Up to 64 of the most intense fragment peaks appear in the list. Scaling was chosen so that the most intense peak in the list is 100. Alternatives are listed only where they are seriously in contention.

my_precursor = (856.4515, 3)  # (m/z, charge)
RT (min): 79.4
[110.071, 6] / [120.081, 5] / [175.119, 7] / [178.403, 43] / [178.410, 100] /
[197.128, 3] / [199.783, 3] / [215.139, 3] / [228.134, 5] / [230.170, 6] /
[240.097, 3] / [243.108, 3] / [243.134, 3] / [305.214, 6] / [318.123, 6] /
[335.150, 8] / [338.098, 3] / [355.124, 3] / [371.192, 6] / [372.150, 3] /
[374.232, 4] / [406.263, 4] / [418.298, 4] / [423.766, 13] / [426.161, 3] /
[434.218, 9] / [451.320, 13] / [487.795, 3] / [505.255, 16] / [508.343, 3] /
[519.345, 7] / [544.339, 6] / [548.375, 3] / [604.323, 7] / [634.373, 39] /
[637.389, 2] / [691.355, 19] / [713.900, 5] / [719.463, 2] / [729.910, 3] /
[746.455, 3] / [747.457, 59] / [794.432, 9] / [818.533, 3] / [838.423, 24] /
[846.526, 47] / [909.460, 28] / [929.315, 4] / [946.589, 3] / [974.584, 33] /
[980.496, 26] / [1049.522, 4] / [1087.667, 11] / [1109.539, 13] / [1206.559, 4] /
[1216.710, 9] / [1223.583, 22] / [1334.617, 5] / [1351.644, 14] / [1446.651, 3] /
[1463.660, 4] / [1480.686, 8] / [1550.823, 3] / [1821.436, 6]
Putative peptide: (+304.21)-TLDLVQLEQNEAAFSVAVC(+57.02)R
P(correct): 99%
Other contenders: nothing close
Modified residues: a TMTpro tag on the N-terminus and carbamidomethylation on C19; Formula: C105[13C]7H184N28[15N]2O36S; Monoisotopic mass: 2566.3386 Da; Error: -2.3 ppm; Cleavages seen: 19 of 19; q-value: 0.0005; Observed mass: 2566.333 Da; Termini: one end was not made by the enzyme; Order not fixed by the main ion series: none
Assigned peaks:
120.081,imm(F)
175.119,y1
215.139,internal-LE-CO
228.134,internal-VQ
243.108,internal-QN
243.134,internal-LE
305.214,intact tag
318.123,y2-NH3
335.150,y2
371.192,internal-QLE
372.150,internal-EQN
406.263,b1
434.218,y3
505.255,y4
519.345,b2
604.323,y5
634.373,b3
691.355,y6
719.463,a4
747.457,b4
818.533,a5
838.423,y7
846.526,b5
909.460,y8
946.589,a6
974.584,b6
980.496,y9
1087.667,b7
1109.539,y10
1206.559,y11-NH3
1216.710,b8
1223.583,y11
1334.617,y12-NH3
1351.644,y12
1463.660,y13-NH3
1480.686,y13

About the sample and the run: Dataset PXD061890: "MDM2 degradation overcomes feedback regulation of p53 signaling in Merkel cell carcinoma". The origin of the sample is Homo sapiens. enzyme=trypsin. Acquisition: HCD on Orbitrap Fusion Lumos.